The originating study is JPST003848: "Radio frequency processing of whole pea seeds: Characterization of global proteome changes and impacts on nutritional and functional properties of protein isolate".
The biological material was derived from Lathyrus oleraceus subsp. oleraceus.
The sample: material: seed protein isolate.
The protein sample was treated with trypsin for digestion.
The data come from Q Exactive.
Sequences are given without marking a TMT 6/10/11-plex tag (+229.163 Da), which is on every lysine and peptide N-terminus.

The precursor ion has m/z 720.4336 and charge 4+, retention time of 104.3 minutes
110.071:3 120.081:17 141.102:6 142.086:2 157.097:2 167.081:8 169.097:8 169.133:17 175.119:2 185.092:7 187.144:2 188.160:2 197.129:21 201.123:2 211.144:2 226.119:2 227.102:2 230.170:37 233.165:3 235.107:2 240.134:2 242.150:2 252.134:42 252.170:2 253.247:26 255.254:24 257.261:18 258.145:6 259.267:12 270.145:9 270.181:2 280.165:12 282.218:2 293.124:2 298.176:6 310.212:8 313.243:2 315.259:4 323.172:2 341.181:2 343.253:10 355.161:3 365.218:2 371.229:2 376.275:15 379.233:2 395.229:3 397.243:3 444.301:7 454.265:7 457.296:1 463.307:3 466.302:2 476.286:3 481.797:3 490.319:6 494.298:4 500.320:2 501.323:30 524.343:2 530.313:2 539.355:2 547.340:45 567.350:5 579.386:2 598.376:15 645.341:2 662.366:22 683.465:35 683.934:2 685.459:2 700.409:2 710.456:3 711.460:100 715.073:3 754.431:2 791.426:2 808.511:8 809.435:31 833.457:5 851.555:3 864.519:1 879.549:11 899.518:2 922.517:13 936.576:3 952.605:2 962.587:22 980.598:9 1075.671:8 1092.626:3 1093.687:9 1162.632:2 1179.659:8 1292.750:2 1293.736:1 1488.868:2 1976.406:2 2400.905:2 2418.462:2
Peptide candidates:
1. LTGPLPATLPSLPVISGIIFDGNK, 99%
Modifications: only the fixed ones
Calculated mass: 2877.6985 Da
Error: +2.4 ppm
Explained intensity: 80%
Organism: Pisum sativum
Order not fixed by the main ion series: P10-L12, P13-V14, G17-I18
Matched peaks: 376.275 = y1 +K; 490.319 = y2 +N; 547.340 = y3 +G; 662.366 = y4 +D; 809.435 = y5 +F; 922.517 = y6 +I; 1092.626 = y8 +GI; 1179.659 = y9 +S; 1292.750 = y10 +I; 1488.868 = y12 +PV; 343.253 = b1 +L; 444.301 = b2 +T; 501.323 = b3 +G; 598.376 = b4 +P; 711.460 = b5 +L; 808.511 = b6 +P; 879.549 = b7 +A; 980.598 = b8 +T; 1093.687 = b9 +L; 530.313 = y3-NH3; 645.341 = y4-NH3; 323.172 = y4-NH3++; 791.426 = y5-H2O; 1162.632 = y9-NH3; 962.587 = b8-H2O; 1075.671 = b9-H2O; 315.259 = a1; 683.465 = a5; 851.555 = a7; 952.605 = a8; 141.102 = internal PA-CO; 157.097 = internal PS-CO; 167.081 = internal PS-H2O; 169.097 = internal PA; 169.133 = internal PV-CO; 185.092 = internal PS; 197.129 = internal PV; 201.123 = internal SL; 211.144 = internal PL; 240.134 = internal ISG-H2O; 252.134 = internal PAT-H2O; 258.145 = internal ISG; 270.145 = internal PAT; 280.165 = internal LPS-H2O; 298.176 = internal LPS; 310.212 = internal LPV; 365.218 = internal GPLP; 371.229 = internal ISGI; 379.233 = internal PLPA; 395.229 = internal PSLP; 397.243 = internal SLPV; 454.265 = internal PVISG; 494.298 = internal PSLPV; 567.350 = internal PVISGI; 120.081 = Imm-F; 230.170 = cleaved tag